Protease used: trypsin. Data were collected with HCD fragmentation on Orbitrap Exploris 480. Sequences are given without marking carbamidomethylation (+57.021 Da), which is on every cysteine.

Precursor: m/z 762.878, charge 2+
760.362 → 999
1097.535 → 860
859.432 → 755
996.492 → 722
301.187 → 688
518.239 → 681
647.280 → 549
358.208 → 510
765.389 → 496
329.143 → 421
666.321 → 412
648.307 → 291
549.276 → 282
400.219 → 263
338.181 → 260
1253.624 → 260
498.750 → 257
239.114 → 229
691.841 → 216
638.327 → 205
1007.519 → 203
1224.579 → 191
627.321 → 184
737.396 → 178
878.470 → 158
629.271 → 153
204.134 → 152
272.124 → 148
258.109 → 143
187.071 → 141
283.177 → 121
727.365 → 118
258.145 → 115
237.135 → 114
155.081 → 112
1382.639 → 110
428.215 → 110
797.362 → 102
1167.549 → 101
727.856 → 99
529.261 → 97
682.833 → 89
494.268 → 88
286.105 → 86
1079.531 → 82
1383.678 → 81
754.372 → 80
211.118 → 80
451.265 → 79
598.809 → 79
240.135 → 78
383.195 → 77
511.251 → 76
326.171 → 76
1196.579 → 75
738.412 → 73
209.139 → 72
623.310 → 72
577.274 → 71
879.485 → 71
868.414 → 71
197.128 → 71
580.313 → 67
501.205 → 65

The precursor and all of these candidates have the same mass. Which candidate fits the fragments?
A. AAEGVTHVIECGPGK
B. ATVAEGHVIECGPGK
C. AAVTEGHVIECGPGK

Answer: A

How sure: confident
Ions assigned: 204.134 y2+, 301.187 y3+, 358.208 y4+, 518.239 y5+, 647.280 y6+, 760.362 y7+, 859.432 y8+, 996.492 y9+, 498.750 y9++, 1097.535 y10+, 549.276 y10++, 598.809 y11++, 1253.624 y12+, 627.321 y12++, 691.841 y13++, 727.365 y14++, 272.124 b3+, 329.143 b4+, 428.215 b5+, 529.261 b6+, 666.321 b7+, 765.389 b8+, 383.195 b8++, 878.470 b9+, 1007.519 b10+, 1167.549 b11+, 1224.579 b12+, 283.177 y3-H2O+, 501.205 y5-NH3+, 629.271 y6-H2O+, 1079.531 y10-H2O+, 682.833 y13-H2O++, 511.251 b6-H2O+, 648.307 b7-H2O+, 400.219 a5+, 638.327 a7+, 737.396 a8+, 1196.579 a12+, 754.372 p-NH3++, 155.081 internal GP, 187.071 internal EG, 209.139 internal HV-CO, 211.118 internal TH-CO, 237.135 internal HV, 239.114 internal TH, 240.135 internal GVT-H2O, 258.109 internal AEG, 258.145 internal GVT, 338.181 internal VTH, 451.265 internal THVI